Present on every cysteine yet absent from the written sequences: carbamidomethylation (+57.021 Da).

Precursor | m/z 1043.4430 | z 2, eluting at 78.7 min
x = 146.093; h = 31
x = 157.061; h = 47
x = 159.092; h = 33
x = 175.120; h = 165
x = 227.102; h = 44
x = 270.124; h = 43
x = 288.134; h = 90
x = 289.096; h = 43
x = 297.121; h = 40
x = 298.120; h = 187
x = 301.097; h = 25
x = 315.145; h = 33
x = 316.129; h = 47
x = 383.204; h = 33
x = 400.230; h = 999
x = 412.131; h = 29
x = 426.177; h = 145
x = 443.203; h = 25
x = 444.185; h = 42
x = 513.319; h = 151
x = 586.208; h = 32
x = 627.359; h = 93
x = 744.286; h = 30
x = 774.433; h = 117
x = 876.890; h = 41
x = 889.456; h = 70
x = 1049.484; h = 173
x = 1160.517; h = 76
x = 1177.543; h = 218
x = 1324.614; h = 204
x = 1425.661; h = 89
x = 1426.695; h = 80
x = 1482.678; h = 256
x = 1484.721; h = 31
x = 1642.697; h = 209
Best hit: EWQCGTFQCDFNLPQR
Confidence: 0.90
Runners-up: none
Modifications: only the fixed ones; Molecular formula: C90H128N26O28S2; Calculated mass: 2084.8833 Da; Error: -5.7 ppm; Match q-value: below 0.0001; Protein: Threonine--tRNA ligase (thrS, A1B0M2); Organism: Paracoccus denitrificans; Neutral mass: 2084.871 Da
Labelled peaks: 159.09 [immonium W], 175.12 [y1], 288.13 [a2], 289.10 [internal QC], 298.12 [b2-H2O], 315.15 [internal WQ], 316.13 [b2], 383.20 [y3-NH3], 400.23 [y3], 426.18 [b3-H2O], 444.19 [b3], 513.32 [y4], 586.21 [b4-H2O], 627.36 [y5], 744.29 [b6-H2O], 774.43 [y6], 876.89 [y14-H2O²⁺], 889.46 [y7], 1049.48 [y8], 1160.52 [y9-NH3], 1177.54 [y9], 1324.61 [y10], 1425.66 [y11], 1482.68 [y12], 1642.70 [y13]

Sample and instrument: The specimen is from Paracoccus denitrificans PD1222. Experimental condition: strain: PD1222; material: cells; time: mid-exponential phase; extract: SDS lysate, tryptic peptides (SP3). Proteins were digested with trypsin. The measurements were made on Q Exactive.